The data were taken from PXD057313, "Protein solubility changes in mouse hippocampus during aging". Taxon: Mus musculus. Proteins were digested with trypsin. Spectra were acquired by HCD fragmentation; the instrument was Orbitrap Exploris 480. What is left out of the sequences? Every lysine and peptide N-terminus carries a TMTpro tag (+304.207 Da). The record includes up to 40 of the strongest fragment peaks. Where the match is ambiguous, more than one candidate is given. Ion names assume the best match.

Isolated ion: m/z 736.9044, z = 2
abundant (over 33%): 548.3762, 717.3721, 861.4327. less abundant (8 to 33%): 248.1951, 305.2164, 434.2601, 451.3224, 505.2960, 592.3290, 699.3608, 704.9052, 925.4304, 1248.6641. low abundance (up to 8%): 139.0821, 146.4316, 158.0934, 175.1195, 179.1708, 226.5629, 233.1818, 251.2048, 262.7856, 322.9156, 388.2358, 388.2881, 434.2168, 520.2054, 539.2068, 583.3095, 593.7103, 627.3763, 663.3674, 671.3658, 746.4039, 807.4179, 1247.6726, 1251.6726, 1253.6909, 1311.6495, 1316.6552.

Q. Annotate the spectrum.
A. 451.32 -> y1 +K, 548.38 -> y2 +P, 434.26 -> b1 +E, 505.30 -> b2 +A, 592.33 -> b3 +S, 663.37 -> b4 +A, 925.43 -> b6 +M[+15.9949]D, 746.40 -> b5-CH4SO, 861.43 -> b6-CH4SO, 704.91 -> p-CH4SO^2, 305.22 -> tag ion

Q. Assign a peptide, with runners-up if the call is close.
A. EASAM[+15.9949]DPK
Estimated probability: 0.99

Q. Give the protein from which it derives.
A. Ribosomal protein S6 kinase delta-1 (Rps6kc1, Q8BLK9), residues 698 to 705.